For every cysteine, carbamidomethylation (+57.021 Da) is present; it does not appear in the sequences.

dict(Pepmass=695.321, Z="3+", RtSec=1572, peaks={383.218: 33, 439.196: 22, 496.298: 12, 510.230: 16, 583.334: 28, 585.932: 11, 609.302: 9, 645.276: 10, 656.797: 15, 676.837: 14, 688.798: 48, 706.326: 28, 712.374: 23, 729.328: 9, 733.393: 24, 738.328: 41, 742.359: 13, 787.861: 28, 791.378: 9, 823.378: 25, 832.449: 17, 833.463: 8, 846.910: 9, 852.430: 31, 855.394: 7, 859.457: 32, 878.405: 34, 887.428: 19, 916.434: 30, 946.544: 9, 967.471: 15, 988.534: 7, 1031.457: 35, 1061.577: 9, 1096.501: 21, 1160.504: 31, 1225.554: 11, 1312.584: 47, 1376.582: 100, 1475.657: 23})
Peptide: YFQAVVSEEDGM(+15.99)ESIAHR
Confidence in the match: firm
PTMs: oxidation on M12; Chemical formula: C89H134N24O32S; Intensity explained: 79%; Precursor neutral mass: 2082.941 Da; Order not shown by the fragments: Y1-Q3, A16-R18
Assigned peaks: y_12 at 1376.58, y_12 2+ at 688.80, y_12-CH4SO at 1312.58, y_13 2+ at 738.33, y_9 at 1031.46, y_16-H2O 2+ at 878.41, y_3 at 383.22, y_8-CH4SO at 852.43, y_10 at 1160.50, y_8 at 916.43, y_14 2+ at 787.86, y_13-CH4SO 2+ at 706.33, y_5 at 583.33, y_15 2+ at 823.38, y_13 at 1475.66, y_6 at 712.37, b_3 at 439.20, y_10-CH4SO at 1096.50, b_4 at 510.23, y_12-CH4SO 2+ at 656.80, y_4 at 496.30, b_11 at 1225.55, y_11 2+ at 645.28, y_15-CH4SO 2+ at 791.38, b_5 at 609.30, y_13-H2O 2+ at 729.33

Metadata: The sample derives from Arabidopsis thaliana. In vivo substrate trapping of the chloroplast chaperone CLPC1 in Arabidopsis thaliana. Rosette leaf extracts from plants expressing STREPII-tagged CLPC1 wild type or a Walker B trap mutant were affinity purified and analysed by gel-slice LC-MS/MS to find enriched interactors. Experimental condition: material: rosette leaf, StrepTactin affinity eluate. The protease used was trypsin. Run on Q Exactive.